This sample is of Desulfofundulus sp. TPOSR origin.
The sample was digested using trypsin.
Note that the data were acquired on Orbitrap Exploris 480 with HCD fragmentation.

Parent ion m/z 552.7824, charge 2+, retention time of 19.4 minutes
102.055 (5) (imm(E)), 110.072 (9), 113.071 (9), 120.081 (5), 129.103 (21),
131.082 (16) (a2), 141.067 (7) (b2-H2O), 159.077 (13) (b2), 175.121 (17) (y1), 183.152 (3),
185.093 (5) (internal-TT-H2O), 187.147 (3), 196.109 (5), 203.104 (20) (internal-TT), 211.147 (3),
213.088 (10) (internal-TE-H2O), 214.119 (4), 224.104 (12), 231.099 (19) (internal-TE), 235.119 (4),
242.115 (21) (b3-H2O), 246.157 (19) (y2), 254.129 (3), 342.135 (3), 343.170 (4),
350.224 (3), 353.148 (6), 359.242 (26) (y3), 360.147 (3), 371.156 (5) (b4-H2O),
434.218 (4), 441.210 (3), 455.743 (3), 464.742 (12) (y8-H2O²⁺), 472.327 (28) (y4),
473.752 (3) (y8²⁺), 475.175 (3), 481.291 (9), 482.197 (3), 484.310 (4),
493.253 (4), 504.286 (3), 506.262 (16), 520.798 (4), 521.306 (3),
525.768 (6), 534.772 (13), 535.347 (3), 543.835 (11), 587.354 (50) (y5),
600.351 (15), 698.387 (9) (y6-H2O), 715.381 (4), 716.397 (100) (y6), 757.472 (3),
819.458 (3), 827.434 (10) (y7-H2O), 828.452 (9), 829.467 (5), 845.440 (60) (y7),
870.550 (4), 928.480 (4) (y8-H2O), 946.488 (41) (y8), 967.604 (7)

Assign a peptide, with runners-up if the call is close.
GTTEEDILAR
Confidence: confident